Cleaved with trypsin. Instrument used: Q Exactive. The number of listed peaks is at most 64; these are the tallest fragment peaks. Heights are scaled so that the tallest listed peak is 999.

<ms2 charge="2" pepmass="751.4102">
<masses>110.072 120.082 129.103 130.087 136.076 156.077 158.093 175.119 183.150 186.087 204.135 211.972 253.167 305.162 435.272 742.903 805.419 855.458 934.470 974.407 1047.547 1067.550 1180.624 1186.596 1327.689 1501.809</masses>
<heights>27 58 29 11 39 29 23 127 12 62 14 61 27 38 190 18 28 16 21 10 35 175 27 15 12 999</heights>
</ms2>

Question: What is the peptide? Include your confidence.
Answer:
  ANIRIEGTPDLFR 0.99

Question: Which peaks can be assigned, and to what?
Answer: 120.082 is imm F | 158.093 is a2 | 175.119 is y1 | 186.087 is b2 | 305.162 is y2-NH3 | 435.272 is y3 | 742.903 is parent-NH3++ | 805.419 is y7 | 855.458 is b8 | 934.470 is y8 | 1047.547 is y9 | 1067.550 is b10 | 1180.624 is b11 | 1327.689 is b12 | 1501.809 is parent

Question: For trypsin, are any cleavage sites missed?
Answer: 1 (after R4).

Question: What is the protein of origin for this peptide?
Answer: GMP synthase [glutamine-hydrolyzing] (guaA, P29727), residues 110 to 122.

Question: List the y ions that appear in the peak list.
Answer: y1, y3, y7, y8 and y9.